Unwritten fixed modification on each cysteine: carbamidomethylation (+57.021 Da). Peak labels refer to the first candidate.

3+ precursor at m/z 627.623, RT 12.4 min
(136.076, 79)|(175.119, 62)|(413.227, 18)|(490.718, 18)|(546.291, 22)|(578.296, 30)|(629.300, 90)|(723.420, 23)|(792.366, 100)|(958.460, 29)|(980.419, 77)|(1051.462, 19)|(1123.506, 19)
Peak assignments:
| m/z | ion |
|---|---|
| 175.119 | y1 |
| 413.227 | y3 |
| 629.300 | y5 |
| 792.366 | y6 |
| 980.419 | y8 |
| 490.718 | y8^2+ |
| 1051.462 | y9 |
| 958.460 | b10 |
| 136.076 | imm Y |
ID: NKGEQTTAAGMYSETHR
Confidence in the match: strong
Not ruled out: n/a
Modified residues: none | Molecular formula: C76H121N25O29S | Calculated mass: 1879.8483 Da | Explained intensity: 84% | Backbone bonds with an ion: 7 of 16 | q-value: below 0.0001 | Source protein: Bifunctional protein FolD (folD, B8H4A3) | Location: 54-70 | Protein's organism: Caulobacter vibrioides | Order not shown by the fragments: N1-A8, S13-E14, T15-H16

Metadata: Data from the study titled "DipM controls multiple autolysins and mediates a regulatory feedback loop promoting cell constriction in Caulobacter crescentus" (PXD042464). The specimen is from Caulobacter vibrioides. Recorded for this sample: strain: NA1000 derivative; material: cells; extract: anti-FLAG co-immunoprecipitation after formaldehyde crosslinking. Proteolytic enzyme: trypsin. MS instrument: Q Exactive Plus | fragmentation: HCD.